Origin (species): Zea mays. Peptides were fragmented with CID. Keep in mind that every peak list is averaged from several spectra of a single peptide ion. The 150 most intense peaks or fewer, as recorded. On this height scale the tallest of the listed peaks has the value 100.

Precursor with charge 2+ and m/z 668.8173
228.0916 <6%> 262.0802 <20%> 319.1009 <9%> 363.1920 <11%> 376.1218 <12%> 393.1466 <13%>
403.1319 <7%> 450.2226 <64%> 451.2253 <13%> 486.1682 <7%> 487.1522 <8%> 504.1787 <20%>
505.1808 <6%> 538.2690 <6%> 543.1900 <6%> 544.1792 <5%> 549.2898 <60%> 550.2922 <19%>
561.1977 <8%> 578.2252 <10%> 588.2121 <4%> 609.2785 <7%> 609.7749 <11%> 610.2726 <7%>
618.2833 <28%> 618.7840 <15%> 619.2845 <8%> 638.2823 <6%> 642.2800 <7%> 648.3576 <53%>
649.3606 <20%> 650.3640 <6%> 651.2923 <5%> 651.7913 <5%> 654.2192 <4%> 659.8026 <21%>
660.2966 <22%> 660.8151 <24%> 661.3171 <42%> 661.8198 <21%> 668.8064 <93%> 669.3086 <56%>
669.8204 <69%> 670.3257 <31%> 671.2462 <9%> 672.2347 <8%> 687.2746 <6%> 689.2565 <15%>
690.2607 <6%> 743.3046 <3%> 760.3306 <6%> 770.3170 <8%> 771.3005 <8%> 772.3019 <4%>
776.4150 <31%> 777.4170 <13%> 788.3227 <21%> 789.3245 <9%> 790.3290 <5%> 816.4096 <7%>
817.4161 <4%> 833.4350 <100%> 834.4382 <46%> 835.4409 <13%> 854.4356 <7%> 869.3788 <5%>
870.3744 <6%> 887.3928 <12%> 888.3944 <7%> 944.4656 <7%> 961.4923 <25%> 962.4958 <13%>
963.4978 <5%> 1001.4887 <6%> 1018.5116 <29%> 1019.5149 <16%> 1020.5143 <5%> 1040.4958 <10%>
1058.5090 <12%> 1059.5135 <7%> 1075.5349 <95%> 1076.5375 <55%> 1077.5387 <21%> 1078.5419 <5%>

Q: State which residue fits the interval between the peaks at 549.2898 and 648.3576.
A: Gap: 99.0678 | Match: valine (V) | Residue mass: 99.0684

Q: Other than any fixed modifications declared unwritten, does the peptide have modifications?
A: Yes, list carbamidomethylation on C2.

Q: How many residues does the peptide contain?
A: 13 residues in total.

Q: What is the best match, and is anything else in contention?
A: TC[+57.0215]GGQGQVVSSTR [secure, 99%]

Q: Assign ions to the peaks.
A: 363.1920 -> y3, 450.2226 -> y4, 549.2898 -> y5, 648.3576 -> y6, 776.4150 -> y7, 833.4350 -> y8, 961.4923 -> y9, 1018.5116 -> y10, 1075.5349 -> y11, 538.2690 -> y11 2+, 618.2833 -> y12 2+, 262.0802 -> b2, 319.1009 -> b3, 376.1218 -> b4, 504.1787 -> b5, 561.1977 -> b6, 689.2565 -> b7, 788.3227 -> b8, 887.3928 -> b9, 816.4096 -> y8-NH3, 944.4656 -> y9-NH3, 1001.4887 -> y10-NH3, 1058.5090 -> y11-NH3, 609.2785 -> y12-H2O 2+, 609.7749 -> y12-NH3 2+, 486.1682 -> b5-H2O, 487.1522 -> b5-NH3, 543.1900 -> b6-H2O, 544.1792 -> b6-NH3, 671.2462 -> b7-H2O, 672.2347 -> b7-NH3, 770.3170 -> b8-H2O, 771.3005 -> b8-NH3, 869.3788 -> b9-H2O, 760.3306 -> a8, 659.8026 -> precursor-H2O 2+, 660.2966 -> precursor-NH3 2+, 668.8064 -> precursor 2+, 403.1319 -> internal-C[+57.0215]GGQ, 451.2253 -> y4 isotope, 505.1808 -> b5 isotope, 550.2922 -> y5 isotope, 610.2726 -> y12-NH3 2+ isotope, 618.7840 -> y12 2+ isotope, 619.2845 -> y12 2+ 2nd isotope, 649.3606 -> y6 isotope, 650.3640 -> y6 2nd isotope, 669.3086 -> precursor 2+ isotope, 669.8204 -> precursor 2+ 2nd isotope, 670.3257 -> precursor 2+ 3rd isotope, 690.2607 -> b7 isotope, 772.3019 -> b8-NH3 isotope, 777.4170 -> y7 isotope, 789.3245 -> b8 isotope, 790.3290 -> b8 2nd isotope, 817.4161 -> y8-NH3 isotope, 834.4382 -> y8 isotope, 835.4409 -> y8 2nd isotope, 888.3944 -> b9 isotope, 962.4958 -> y9 isotope, 963.4978 -> y9 2nd isotope, 1019.5149 -> y10 isotope, 1020.5143 -> y10 2nd isotope, 1059.5135 -> y11-NH3 isotope, 1076.5375 -> y11 isotope, 1077.5387 -> y11 2nd isotope, 1078.5419 -> y11 3rd isotope

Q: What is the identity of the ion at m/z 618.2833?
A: The ion at m/z 618.2833 is y12 2+, corresponding to the last 12 residues (CGGQGQVVSSTR), charge 2+.

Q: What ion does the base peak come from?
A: Ion y8 is the peak at m/z 833.4350: the last 8 residues (GQVVSSTR), charge 1+.